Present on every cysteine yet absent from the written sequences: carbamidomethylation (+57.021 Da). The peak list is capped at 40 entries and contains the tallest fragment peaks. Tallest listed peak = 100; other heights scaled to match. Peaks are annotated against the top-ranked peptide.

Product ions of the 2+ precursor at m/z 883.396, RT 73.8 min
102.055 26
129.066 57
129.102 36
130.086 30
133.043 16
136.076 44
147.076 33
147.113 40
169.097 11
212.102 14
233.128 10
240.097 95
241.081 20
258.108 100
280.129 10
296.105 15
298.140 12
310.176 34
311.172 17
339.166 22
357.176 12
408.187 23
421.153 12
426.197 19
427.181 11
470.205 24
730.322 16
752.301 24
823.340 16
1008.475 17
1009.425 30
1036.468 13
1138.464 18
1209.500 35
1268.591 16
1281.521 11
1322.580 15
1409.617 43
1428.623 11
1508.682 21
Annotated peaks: none
Matches: no confident match
Neutral mass: 1764.777 Da

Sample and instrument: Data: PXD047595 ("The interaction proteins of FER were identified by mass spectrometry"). Sample source (organism): Arabidopsis thaliana. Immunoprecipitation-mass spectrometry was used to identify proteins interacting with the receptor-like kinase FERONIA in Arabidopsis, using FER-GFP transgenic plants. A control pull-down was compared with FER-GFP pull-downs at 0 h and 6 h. The protease here was trypsin. The mass spectrometer used was Q Exactive Plus, with HCD as the fragmentation method.